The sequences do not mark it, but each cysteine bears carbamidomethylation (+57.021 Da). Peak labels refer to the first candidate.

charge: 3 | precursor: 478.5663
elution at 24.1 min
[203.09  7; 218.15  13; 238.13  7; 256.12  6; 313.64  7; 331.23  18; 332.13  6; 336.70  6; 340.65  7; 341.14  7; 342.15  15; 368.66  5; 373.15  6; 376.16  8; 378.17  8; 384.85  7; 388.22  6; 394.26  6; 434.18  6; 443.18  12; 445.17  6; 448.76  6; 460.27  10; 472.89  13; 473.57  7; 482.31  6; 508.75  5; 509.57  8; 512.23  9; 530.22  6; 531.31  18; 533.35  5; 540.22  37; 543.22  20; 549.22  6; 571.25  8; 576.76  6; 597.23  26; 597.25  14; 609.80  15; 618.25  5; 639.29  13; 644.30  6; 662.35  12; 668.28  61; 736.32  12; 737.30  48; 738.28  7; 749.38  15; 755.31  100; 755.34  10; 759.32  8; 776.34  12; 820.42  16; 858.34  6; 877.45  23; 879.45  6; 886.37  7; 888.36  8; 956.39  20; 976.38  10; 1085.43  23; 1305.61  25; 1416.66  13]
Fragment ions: 203.09: int(MA), 218.15: y2, 331.23: y3, 332.13: int(MAE), 443.18: b9-18^2, 460.27: y4, 472.89: parent-17^3, 531.31: y5, 540.22: b5-17, 543.22: b11-18^2, 597.25: b6-17, 609.80: y12^2, 644.30: b13^2, 662.35: y6, 668.28: b7-17, 749.38: y7, 755.31: b8-17, 820.42: y8, 877.45: y9, 956.39: b10-18, 1085.43: b11-18, 1305.61: y13
Peptide: QSGFHGASMAEIAK
Posterior probability: 0.99
Modifications: none
Precursor mass error: +0.1 ppm
Bonds covered: 11 of 13
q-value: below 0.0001
Protein: Transcriptional regulator TipR (tipR, A0A0H3C6G9)
Residues: 35-48
Taxon: Caulobacter vibrioides

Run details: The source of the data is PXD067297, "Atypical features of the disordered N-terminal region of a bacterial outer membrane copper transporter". The biological material was derived from Caulobacter vibrioides NA1000. Conditions of this sample: strain: NA1000; medium: PYE. Protease: trypsin. Mass spectrometer: timsTOF Pro.